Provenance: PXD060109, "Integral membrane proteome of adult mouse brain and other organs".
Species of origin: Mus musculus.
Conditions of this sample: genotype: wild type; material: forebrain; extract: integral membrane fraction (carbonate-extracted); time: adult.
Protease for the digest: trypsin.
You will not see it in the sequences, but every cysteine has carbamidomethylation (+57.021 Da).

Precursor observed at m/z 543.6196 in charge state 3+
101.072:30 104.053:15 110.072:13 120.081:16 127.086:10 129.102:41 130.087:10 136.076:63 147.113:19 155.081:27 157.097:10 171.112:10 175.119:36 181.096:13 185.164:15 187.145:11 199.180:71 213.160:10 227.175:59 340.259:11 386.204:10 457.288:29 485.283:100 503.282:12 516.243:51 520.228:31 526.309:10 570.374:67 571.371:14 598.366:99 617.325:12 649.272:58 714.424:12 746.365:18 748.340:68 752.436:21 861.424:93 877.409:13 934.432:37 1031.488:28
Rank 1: RVASALPGMENVQEK
Certainty: 0.99
Runners-up: -
Molecular formula: C68H117N21O23S
Monoisotopic mass: 1627.8352 Da
Precursor error: +1.1 ppm
Matched intensity: 49%
Protein's organism: Mus musculus
Order taken from the database: R1-A5, V12-E14
Marked peaks:
101.072 30 imm Q
104.053 15 imm M
110.072 13 ?
120.081 16 b_2-17^2+
127.086 10 ?
129.102 41 y_1-18
130.087 10 y_1-17
136.076 63 ?
147.113 19 y_1
155.081 27 ?
157.097 10 ?
171.112 10 ?
175.119 36 ?
181.096 13 ?
185.164 15 ?
187.145 11 ?
199.180 71 ?
213.160 10 ?
227.175 59 ?
340.259 11 ?
386.204 10 y_3-18
457.288 29 a_5
485.283 100 b_5
503.282 12 y_4
516.243 51 y_9^2+
520.228 31 ?
526.309 10 ?
570.374 67 a_6
571.371 14 ?
598.366 99 b_6
617.325 12 y_5
649.272 58 ?
714.424 12 ?
746.365 18 y_6
748.340 68 ?
752.436 21 b_8
861.424 93 ?
877.409 13 y_7
934.432 37 y_8
1031.488 28 y_9
Probable second peptide in the scan: LIIVEGCQR/2 at m/z 544.30, with y_1 175.12, b_2 227.18, b_3 340.26, y_4 520.23, y_5 649.27, y_6 748.34, y_7 861.42